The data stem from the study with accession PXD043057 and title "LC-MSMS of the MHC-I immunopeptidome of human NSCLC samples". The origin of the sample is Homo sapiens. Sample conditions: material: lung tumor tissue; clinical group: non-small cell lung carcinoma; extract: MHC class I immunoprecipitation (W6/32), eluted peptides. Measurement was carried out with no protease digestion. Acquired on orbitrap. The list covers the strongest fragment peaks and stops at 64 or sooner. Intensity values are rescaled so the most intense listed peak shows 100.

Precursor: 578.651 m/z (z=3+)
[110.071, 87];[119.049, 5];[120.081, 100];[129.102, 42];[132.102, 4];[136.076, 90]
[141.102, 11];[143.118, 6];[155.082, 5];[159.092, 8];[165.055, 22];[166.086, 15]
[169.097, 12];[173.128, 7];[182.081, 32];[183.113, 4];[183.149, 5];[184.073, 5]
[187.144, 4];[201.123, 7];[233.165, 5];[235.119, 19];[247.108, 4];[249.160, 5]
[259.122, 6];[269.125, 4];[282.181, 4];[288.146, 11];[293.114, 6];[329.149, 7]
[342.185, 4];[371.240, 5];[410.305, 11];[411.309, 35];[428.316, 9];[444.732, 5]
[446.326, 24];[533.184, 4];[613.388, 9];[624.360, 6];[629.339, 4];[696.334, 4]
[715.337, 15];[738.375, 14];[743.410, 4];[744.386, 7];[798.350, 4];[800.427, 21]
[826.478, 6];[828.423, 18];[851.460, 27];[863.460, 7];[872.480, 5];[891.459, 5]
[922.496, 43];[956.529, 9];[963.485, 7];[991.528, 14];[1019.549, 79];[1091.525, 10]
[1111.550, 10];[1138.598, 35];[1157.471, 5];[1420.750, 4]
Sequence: VTLYGMLNTLKNRNP
Reliability: fairly confident, 90%
Formula: C76H128N22O22S
Matched intensity: 12%
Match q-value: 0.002
Taxon: Homo sapiens
Measured neutral mass: 1732.931 Da
Explained peaks: {"136.08": "immonium Y", "173.13": "a(2)", "183.11": "b(2)-H2O", "201.12": "b(2)", "629.34": "y(11)²⁺", "956.53": "y(8)", "1420.75": "y(12)"}